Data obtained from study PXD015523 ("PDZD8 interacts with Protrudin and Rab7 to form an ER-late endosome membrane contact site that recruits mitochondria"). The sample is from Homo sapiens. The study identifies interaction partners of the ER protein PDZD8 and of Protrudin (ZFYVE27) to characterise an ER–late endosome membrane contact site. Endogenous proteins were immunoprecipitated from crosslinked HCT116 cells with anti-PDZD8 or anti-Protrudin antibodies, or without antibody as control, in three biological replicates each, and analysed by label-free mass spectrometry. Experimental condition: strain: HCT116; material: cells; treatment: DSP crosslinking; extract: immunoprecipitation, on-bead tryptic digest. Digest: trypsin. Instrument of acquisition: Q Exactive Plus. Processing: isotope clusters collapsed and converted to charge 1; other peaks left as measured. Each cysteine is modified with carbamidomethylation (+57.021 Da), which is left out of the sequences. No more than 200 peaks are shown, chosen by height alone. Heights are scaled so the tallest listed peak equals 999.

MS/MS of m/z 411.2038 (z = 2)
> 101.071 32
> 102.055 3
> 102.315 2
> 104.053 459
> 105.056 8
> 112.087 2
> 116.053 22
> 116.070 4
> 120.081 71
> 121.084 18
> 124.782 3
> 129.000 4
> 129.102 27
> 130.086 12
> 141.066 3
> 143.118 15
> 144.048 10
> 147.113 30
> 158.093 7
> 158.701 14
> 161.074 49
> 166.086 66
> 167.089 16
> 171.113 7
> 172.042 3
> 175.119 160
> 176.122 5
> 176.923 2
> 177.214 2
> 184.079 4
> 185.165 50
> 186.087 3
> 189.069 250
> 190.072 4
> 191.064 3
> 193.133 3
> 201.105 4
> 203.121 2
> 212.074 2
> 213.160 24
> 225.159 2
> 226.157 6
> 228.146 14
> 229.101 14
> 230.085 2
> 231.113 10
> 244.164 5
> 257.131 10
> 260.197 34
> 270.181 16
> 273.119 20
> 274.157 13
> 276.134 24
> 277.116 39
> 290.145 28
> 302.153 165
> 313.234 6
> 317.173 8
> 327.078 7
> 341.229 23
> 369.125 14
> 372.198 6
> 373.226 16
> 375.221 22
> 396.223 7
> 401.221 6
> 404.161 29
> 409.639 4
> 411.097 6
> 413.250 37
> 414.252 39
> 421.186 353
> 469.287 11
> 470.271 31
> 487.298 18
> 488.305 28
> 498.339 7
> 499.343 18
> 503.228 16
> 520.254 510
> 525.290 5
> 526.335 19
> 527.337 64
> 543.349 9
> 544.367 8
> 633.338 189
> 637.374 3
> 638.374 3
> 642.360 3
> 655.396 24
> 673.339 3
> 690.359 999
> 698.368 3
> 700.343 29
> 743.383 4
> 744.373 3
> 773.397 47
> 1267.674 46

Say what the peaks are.
175.119 y1 +R, 290.145 y2 +D, 421.186 y3 +M, 520.254 y4 +V, 633.338 y5 +L, 317.173 y5^2+, 690.359 y6 +G, 189.069 b2 +MG, 302.153 b3 +L, 401.221 b4 +V, 158.093 y1-NH3, 273.119 y2-NH3, 404.161 y3-NH3, 503.228 y4-NH3, 673.339 y6-NH3, 161.074 a2, 274.157 a3, 373.226 a4, 143.118 int(GL-CO), 171.113 int(GL), 185.165 int(LV-CO), 213.160 int(LV), 270.181 int(GLV), 104.053 imm. M, 112.087 imm. R-NH3, 105.056 imm. M isotope, 176.122 y1 isotope, 190.072 b2 isotope

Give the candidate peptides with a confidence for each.
#1 MGLVMDR 99%